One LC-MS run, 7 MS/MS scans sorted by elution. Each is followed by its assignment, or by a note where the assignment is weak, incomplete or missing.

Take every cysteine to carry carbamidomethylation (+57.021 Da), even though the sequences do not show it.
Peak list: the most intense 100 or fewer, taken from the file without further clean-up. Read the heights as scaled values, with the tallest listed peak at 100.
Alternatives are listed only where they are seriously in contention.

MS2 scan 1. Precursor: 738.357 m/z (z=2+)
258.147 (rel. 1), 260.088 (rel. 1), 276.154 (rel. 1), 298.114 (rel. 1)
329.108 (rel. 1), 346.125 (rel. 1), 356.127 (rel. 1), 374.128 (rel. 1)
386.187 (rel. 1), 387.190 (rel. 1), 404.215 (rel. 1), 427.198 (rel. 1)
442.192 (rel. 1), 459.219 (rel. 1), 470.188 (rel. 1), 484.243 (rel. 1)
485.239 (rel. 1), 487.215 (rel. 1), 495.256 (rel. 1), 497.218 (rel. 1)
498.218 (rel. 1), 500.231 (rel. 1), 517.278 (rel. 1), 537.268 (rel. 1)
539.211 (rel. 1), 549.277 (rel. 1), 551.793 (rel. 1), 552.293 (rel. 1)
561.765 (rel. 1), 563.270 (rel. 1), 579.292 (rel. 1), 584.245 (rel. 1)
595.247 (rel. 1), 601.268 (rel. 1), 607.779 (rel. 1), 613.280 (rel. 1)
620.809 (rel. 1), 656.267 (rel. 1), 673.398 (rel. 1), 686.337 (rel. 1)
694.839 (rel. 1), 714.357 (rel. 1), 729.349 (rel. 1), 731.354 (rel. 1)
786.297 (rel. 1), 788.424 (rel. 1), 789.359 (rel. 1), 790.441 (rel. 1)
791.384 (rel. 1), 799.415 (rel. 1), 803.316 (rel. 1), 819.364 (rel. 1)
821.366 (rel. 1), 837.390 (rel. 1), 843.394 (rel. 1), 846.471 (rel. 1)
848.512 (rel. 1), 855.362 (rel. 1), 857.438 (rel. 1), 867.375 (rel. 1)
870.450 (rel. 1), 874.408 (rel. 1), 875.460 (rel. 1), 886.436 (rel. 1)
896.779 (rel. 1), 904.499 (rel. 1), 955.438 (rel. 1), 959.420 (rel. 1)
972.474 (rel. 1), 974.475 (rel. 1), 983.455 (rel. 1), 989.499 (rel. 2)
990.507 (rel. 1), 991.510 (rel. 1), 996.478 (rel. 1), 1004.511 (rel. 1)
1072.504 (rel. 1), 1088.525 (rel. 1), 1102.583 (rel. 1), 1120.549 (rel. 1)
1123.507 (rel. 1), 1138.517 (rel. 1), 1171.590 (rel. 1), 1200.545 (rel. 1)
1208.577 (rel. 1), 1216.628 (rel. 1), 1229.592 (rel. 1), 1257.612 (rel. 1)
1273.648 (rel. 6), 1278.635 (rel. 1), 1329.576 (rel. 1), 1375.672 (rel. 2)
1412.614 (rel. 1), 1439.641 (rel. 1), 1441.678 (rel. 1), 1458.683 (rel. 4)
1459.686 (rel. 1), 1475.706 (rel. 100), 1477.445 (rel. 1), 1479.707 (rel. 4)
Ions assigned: 276.154 = y2; 673.398 = y5; 788.424 = y6; 875.460 = y7; 1004.511 = y8; 601.268 = b5; 803.316 = b7; 1200.545 = b10; 258.147 = y2-H2O; 857.438 = y7-H2O; 786.297 = b7-NH3; 729.349 = p-H2O^2+; 1475.706 = p
Interpretation: GREEESDQIREK (possible, 60%); or other (possible, 40%)

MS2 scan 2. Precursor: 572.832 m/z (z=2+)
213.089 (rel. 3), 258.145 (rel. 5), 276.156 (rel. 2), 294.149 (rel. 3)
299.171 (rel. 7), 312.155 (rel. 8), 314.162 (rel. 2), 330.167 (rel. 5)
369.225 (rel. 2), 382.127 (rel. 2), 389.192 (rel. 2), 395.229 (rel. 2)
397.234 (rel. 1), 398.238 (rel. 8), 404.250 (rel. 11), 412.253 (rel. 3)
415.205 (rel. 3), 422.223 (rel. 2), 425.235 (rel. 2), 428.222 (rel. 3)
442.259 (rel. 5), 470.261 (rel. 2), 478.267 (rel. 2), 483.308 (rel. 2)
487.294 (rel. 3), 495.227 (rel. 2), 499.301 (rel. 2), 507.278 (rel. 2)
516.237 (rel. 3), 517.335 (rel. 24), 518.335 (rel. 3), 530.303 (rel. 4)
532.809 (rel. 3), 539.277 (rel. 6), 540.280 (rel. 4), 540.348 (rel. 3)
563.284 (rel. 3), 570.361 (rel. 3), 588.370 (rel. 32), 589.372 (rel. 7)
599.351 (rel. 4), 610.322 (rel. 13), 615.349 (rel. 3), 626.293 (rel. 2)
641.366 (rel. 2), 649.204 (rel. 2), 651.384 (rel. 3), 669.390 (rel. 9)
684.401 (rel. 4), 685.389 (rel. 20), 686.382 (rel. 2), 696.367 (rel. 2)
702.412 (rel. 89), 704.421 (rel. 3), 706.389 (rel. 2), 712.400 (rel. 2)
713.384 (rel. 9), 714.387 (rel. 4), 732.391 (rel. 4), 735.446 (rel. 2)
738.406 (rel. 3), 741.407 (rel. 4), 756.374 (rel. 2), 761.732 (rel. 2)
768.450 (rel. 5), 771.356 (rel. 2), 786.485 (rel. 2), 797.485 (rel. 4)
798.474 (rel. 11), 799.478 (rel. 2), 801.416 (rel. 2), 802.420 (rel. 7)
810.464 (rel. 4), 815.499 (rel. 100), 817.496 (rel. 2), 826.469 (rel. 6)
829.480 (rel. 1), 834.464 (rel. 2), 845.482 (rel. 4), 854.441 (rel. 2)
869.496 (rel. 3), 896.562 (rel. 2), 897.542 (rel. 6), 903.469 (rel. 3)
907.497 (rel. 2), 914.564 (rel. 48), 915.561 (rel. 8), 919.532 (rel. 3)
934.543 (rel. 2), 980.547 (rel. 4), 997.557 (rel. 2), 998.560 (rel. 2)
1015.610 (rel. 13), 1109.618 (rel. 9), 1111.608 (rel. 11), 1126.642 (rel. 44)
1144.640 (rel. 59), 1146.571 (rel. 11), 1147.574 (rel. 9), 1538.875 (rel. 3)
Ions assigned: 276.156 = y2; 404.250 = y3; 517.335 = y4; 588.370 = y5; 702.412 = y6; 815.499 = y7; 914.564 = y8; 1015.610 = y9; 330.167 = b3; 741.407 = b7; 869.496 = b8; 258.145 = y2-H2O; 570.361 = y5-H2O; 684.401 = y6-H2O; 685.389 = y6-NH3; 797.485 = y7-H2O; 798.474 = y7-NH3; 896.562 = y8-H2O; 897.542 = y8-NH3; 499.301 = y9-H2O^2+; 213.089 = b2-H2O; 312.155 = b3-H2O; 425.235 = b4-H2O; 539.277 = b5-H2O; 610.322 = b6-H2O; 980.547 = b9-H2O; 299.171 = int(LNA); 398.238 = int(VLNA); 412.253 = int(LNAL); 518.335 = y4 13C; 540.280 = b5-H2O 13C; 589.372 = y5 13C; 799.478 = y7-NH3 13C; 915.561 = y8 13C
Interpretation: ETVLNALKEK (confident, 99%)
Molecular formula: C50H89N13O17; Calculated monoisotopic mass: 1143.6499 Da; Bond coverage: 8 of 9; Order not fixed by the main ion series: E9-K10

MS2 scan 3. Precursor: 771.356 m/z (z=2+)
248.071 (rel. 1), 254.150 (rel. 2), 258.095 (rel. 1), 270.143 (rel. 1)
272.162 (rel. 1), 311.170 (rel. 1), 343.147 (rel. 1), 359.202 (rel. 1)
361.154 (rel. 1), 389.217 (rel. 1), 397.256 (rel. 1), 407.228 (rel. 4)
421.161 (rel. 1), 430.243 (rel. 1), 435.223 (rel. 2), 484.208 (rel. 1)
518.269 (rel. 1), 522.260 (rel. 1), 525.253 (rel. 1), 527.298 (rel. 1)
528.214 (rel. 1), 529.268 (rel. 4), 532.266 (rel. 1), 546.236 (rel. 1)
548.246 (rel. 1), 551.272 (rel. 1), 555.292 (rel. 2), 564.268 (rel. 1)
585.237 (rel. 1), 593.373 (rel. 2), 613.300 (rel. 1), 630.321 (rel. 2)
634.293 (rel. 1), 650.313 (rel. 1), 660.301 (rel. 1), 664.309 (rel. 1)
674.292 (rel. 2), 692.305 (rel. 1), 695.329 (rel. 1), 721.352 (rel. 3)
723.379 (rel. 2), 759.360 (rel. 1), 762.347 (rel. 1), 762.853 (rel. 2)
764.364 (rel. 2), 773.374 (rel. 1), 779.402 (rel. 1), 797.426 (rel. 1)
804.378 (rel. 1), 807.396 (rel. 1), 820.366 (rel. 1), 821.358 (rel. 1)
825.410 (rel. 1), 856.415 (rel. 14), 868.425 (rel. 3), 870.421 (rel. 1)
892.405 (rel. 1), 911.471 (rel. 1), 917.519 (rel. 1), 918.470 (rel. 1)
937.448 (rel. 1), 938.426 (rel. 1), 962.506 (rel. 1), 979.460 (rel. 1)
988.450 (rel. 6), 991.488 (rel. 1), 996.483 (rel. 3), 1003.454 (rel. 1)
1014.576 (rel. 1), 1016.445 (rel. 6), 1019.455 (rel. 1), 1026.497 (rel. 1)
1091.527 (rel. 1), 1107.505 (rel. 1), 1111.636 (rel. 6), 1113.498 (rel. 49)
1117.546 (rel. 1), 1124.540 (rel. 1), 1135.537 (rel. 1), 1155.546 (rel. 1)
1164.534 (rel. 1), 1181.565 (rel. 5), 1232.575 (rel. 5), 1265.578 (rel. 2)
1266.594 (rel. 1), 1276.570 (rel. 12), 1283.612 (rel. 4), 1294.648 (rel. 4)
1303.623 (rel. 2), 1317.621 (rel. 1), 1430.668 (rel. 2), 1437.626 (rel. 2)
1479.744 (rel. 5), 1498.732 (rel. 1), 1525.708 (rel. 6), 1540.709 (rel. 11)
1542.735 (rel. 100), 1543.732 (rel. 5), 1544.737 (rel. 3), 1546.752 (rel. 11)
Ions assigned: 522.260 = y4; 650.313 = y5; 721.352 = y6; 868.425 = y7; 996.483 = y8; 1124.540 = y9; 1181.565 = y10; 1294.648 = y11; 248.071 = b2; 361.154 = b3; 546.236 = b5; 674.292 = b6; 821.358 = b7; 892.405 = b8; 979.460 = y8-NH3; 1107.505 = y9-NH3; 1164.534 = y10-NH3; 343.147 = b3-H2O; 762.347 = p-H2O^2+; 762.853 = p-NH3^2+
Interpretation: SCIGQQFAQM[+15.9949]EVK (probable, 90%)
Molecular formula: C64H104N18O22S2; Calculated monoisotopic mass: 1540.7014 Da; Bond coverage: 8 of 12; Order not fixed by the main ion series: S1-C2, M10-K13

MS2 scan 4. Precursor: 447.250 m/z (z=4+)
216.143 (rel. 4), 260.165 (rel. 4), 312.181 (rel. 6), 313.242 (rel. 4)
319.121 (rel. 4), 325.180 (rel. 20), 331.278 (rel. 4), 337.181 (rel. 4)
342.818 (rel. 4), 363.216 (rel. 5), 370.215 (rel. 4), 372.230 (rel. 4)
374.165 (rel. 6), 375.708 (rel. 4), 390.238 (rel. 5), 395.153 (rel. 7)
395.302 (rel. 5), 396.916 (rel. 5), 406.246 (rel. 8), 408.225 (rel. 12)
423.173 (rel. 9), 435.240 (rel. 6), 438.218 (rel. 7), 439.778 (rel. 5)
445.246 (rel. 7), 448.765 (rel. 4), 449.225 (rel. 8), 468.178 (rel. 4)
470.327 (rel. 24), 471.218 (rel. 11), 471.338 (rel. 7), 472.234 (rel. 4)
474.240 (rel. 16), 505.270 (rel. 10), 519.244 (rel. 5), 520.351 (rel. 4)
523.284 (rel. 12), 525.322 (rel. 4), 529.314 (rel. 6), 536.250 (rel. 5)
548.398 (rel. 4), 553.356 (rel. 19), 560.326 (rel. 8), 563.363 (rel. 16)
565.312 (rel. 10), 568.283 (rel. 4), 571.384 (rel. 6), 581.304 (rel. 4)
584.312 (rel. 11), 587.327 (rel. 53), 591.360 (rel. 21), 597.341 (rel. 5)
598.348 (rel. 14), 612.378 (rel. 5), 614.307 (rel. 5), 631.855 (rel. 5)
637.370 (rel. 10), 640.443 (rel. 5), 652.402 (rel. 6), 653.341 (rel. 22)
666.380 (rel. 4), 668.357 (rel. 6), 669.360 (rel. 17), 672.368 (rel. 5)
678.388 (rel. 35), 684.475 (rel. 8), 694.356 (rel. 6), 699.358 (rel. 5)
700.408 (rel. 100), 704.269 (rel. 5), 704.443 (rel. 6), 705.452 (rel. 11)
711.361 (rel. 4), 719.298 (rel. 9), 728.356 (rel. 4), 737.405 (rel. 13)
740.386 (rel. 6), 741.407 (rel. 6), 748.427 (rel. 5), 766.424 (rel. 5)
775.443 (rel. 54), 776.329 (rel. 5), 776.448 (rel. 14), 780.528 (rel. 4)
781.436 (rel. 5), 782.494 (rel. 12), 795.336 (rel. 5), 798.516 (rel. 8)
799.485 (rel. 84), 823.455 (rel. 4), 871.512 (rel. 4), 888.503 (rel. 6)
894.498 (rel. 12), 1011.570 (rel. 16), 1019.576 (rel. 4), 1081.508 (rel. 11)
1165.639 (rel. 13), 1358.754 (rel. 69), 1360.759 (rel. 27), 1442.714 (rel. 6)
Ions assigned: 563.363 = y4; 678.388 = y5; 775.443 = y6; 1358.754 = y11; 1011.570 = b9; 871.512 = y7-NH3; 776.448 = y6 13C
Interpretation: GIEKPPFELPDFIKR (probable, 90%)
Molecular formula: C85H132N20O22; Calculated monoisotopic mass: 1784.9825 Da; Bond coverage: 4 of 14; Order not fixed by the main ion series: G1-K4, P5-L9, F12-R15

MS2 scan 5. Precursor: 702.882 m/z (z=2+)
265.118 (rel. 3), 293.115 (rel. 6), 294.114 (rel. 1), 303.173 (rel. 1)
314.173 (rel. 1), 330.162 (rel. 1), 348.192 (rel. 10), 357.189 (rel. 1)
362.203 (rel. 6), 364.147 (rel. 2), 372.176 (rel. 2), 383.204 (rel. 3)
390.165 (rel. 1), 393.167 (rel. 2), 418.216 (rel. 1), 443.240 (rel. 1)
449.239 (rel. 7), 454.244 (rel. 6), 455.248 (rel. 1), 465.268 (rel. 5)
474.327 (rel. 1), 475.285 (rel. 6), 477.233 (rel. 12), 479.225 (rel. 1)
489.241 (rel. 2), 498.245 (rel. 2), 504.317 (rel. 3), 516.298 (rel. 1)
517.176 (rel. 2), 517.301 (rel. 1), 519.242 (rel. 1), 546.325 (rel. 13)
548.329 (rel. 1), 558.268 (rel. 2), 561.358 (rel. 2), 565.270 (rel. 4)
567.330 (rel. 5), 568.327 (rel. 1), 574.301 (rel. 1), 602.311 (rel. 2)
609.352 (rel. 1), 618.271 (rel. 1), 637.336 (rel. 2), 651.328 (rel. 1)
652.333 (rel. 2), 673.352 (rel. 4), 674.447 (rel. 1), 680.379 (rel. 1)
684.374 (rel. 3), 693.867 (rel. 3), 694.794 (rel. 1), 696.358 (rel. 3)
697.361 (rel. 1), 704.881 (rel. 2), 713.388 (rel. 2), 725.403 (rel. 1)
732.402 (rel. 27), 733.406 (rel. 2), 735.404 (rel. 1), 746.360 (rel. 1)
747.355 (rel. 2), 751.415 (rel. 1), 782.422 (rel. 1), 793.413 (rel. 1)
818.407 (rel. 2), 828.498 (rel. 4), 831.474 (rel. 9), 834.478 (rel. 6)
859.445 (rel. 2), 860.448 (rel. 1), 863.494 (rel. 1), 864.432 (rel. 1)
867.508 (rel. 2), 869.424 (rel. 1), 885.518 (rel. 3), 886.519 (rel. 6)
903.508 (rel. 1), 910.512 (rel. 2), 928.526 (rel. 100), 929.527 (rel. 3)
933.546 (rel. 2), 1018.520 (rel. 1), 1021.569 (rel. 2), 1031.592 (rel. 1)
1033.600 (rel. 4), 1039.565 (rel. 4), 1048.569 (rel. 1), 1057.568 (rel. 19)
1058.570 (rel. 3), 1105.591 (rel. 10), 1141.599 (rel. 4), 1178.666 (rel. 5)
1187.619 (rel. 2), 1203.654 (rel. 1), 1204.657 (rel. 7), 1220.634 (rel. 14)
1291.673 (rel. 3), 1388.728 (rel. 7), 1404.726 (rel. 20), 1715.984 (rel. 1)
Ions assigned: 474.327 = y4; 561.358 = y5; 674.447 = y6; 834.478 = y7; 933.546 = y8; 1048.569 = y9; 1105.591 = y10; 1204.657 = y11; 1291.673 = y12; 1187.619 = y11-NH3; 637.336 = y12-H2O^2+
Interpretation: LSVGDVCISLTLK (probable, 90%)
Molecular formula: C61H109N15O20S; Calculated monoisotopic mass: 1403.7694 Da; Bond coverage: 9 of 12; Order not fixed by the main ion series: L10-K13

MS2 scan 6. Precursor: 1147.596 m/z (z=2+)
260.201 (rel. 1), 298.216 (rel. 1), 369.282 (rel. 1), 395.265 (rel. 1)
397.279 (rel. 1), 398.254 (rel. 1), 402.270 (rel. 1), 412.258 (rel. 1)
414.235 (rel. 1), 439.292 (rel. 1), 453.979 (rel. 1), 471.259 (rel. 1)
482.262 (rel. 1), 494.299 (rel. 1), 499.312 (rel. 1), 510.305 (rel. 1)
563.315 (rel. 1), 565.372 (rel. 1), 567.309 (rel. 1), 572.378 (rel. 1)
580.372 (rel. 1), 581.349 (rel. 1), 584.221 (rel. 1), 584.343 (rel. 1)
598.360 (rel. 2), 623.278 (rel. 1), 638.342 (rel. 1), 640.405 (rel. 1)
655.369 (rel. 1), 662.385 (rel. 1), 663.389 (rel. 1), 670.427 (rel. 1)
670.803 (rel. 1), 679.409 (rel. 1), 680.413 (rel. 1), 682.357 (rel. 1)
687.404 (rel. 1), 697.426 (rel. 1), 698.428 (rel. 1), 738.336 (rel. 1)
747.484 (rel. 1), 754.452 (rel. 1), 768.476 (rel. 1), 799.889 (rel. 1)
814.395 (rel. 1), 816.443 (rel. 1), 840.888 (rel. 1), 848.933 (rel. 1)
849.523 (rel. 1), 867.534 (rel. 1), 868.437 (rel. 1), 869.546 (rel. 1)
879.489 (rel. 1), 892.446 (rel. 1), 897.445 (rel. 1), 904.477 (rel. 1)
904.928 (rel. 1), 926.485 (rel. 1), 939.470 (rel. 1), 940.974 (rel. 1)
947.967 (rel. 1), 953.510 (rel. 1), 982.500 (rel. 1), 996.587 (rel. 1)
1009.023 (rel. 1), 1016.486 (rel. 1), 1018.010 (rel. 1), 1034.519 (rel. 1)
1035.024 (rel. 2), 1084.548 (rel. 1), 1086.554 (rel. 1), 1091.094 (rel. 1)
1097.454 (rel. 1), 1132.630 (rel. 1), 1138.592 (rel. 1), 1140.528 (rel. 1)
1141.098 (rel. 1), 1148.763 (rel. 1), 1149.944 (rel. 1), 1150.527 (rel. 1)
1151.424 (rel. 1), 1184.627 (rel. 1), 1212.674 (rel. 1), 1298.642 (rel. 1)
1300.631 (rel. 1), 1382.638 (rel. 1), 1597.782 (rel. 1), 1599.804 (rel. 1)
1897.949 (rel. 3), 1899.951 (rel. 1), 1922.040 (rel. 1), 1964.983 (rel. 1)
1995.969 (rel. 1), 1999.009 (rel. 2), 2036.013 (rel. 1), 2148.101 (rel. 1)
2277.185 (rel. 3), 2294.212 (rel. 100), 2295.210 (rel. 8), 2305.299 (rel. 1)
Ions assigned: 260.201 = y2; 402.270 = y4; 572.378 = y6; 687.404 = y7; 816.443 = y8; 953.510 = y9; 1084.548 = y10; 1298.642 = y12; 1597.782 = y15; 848.933 = y16^2+; 892.446 = y17^2+; 1897.949 = y18; 1034.519 = y20^2+; 298.216 = b3; 397.279 = b4; 598.360 = b6; 697.426 = b7; 754.452 = b8; 867.534 = b9; 996.587 = b10; 897.445 = b17^2+; 982.500 = b19^2+; 1018.010 = b20^2+; 2148.101 = b21; 940.974 = y18-NH3^2+; 494.299 = b5-NH3; 679.409 = b7-H2O; 680.413 = b7-NH3; 849.523 = b9-H2O; 1009.023 = b20-H2O^2+; 1138.592 = p-H2O^2+; 2294.212 = p; 698.428 = b7 13C; 1035.024 = y20^2+ 13C; 2295.210 = p 13C
Interpretation: ILAVNSVGLEDVMHEDAVAALK (probable, 90%)
Molecular formula: C100H168N26O33S; Calculated monoisotopic mass: 2293.1988 Da; Bond coverage: 19 of 21; Order not fixed by the main ion series: D11-V12

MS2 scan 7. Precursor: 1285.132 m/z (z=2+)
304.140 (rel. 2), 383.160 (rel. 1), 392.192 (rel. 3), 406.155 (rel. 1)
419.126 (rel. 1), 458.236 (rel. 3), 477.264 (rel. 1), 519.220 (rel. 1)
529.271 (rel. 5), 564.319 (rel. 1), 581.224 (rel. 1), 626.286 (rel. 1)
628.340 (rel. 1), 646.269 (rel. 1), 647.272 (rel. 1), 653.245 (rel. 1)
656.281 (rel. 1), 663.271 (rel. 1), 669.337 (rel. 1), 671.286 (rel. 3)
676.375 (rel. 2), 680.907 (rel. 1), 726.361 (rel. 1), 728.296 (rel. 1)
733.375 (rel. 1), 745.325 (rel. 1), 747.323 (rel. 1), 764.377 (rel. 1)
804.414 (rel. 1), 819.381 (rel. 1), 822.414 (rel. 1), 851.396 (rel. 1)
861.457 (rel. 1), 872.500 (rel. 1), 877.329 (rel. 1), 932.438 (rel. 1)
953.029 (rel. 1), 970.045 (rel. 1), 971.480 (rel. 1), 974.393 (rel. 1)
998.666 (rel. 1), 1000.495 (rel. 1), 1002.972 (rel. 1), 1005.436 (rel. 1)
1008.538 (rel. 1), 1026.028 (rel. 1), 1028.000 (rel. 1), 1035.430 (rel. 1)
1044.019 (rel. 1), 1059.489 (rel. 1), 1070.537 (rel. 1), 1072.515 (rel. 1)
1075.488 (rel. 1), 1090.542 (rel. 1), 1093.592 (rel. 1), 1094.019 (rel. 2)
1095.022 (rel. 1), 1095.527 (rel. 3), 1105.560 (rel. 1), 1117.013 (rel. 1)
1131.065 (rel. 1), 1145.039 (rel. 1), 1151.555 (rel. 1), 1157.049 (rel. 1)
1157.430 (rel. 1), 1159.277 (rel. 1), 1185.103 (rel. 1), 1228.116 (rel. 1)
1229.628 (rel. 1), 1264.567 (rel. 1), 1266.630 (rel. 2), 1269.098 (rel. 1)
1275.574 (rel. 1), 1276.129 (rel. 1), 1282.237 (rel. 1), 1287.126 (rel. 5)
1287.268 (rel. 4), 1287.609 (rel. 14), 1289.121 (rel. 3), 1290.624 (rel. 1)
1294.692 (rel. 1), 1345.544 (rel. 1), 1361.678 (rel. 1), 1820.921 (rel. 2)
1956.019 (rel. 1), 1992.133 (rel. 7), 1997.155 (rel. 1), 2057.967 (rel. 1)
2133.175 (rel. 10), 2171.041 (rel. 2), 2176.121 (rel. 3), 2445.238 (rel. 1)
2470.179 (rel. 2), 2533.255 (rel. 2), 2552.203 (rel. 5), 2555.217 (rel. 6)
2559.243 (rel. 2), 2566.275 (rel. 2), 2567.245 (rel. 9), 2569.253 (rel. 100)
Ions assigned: 458.236 = y4; 529.271 = y5; 628.340 = y6; 971.480 = y9; 1294.692 = y12; 1026.028 = y19^2+; 519.220 = b5; 745.325 = b7; 974.393 = b9; 1275.574 = b12; 1276.129 = p-H2O^2+; 2569.253 = p
Interpretation: TGLCSPEDNSLTPLLDEVVAPEGR (possible, 60%); or other (possible, 40%)

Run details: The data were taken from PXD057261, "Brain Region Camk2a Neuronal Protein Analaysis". Sample species: Mus musculus. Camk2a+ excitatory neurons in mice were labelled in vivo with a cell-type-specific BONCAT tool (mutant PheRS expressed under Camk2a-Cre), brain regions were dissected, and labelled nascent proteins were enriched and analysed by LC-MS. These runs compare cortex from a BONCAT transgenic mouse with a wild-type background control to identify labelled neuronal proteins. The sample: extract: BONCAT-labelled protein enrichment (DBCO beads). Peptides were produced with trypsin as the protease. Instrument for these spectra: timsTOF Pro.